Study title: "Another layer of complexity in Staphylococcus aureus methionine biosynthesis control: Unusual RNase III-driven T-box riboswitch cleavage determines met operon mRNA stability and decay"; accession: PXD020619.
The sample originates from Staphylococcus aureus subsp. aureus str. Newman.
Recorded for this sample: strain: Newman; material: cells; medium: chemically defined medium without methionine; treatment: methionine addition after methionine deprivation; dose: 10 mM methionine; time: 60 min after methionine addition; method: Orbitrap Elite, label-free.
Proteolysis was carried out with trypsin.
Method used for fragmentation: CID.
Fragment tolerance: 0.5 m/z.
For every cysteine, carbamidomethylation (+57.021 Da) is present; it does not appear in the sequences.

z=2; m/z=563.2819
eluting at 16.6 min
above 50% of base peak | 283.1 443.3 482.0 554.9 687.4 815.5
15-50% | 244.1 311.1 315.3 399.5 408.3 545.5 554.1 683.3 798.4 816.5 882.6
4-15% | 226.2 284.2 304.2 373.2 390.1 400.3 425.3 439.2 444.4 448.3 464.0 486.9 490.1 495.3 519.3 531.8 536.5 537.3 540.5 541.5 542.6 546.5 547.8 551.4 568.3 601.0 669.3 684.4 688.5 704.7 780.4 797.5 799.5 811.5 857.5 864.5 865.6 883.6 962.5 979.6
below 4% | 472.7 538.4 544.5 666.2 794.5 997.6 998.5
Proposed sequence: YFQEDKAPK - 99%
PTMs: none
Molecular formula: C52H76N12O16
Calculated mass: 1124.5502 Da
Error: -0.9 ppm
Backbone bonds with an ion: 7 of 8
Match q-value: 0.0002
Neutral mass: 1124.549 Da
Residues the ladder does not order: P8-K9
Assignments: y2-H2O 226.2, y2 244.1, a2 283.1, b2 311.1, y3 315.3, y7^2 408.3, b3 439.2, y4 443.3, y4 iso1 444.4, y8^2 482.0, p-H2O^2 554.1, b4 568.3, b5-NH3 666.2, y6-H2O 669.3, b5 683.3, b5 iso1 684.4, y6 687.4, y6 iso1 688.5, b6-NH3 794.5, y7-H2O 797.5, y7-NH3 798.4, y7-NH3 iso1 799.5, b6 811.5, y7 815.5, y7 iso1 816.5, b7-H2O 864.5, b7-H2O iso1 865.6, b7 882.6, b7 iso1 883.6